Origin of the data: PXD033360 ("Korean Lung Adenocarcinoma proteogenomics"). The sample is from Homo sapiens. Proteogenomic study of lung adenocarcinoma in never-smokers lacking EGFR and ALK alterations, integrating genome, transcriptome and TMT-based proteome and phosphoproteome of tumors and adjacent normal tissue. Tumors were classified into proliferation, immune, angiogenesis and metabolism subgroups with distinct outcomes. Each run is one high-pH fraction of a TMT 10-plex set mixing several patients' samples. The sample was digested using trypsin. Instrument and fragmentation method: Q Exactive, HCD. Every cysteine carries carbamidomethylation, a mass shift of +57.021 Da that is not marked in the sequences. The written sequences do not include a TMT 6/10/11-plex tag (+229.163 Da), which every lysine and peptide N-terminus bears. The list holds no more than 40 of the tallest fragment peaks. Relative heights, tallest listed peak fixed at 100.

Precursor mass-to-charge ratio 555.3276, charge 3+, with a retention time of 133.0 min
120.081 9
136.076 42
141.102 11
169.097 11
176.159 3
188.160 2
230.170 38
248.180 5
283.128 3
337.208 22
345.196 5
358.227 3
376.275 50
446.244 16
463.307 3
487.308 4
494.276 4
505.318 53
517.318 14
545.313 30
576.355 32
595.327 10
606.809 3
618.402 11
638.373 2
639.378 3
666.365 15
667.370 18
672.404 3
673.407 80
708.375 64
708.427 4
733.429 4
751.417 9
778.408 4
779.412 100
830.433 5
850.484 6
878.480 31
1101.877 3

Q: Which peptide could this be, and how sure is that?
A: DTVYAVIPAEK (very strong)

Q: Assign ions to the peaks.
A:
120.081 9 unassigned
136.076 42 Imm-Y
141.102 11 internal PA-CO
169.097 11 internal PA
176.159 3 unassigned
188.160 2 unassigned
230.170 38 cleaved tag
248.180 5 unassigned
283.128 3 unassigned
337.208 22 y4++
345.196 5 b1
358.227 3 unassigned
376.275 50 y1
446.244 16 b2
463.307 3 unassigned
487.308 4 y2-H2O
494.276 4 unassigned
505.318 53 y2
517.318 14 a3
545.313 30 b3
576.355 32 y3
595.327 10 unassigned
606.809 3 unassigned
618.402 11 unassigned
638.373 2 unassigned
639.378 3 unassigned
666.365 15 unassigned
667.370 18 unassigned
672.404 3 unassigned
673.407 80 y4
708.375 64 b4
708.427 4 unassigned
733.429 4 unassigned
751.417 9 a5
778.408 4 unassigned
779.412 100 b5
830.433 5 unassigned
850.484 6 a6
878.480 31 b6
1101.877 3 unassigned
Probable second peptide in the scan: TYTAYVDLEK [z=3] - b3 595.327; y3 618.402; b4 666.365; y4 733.429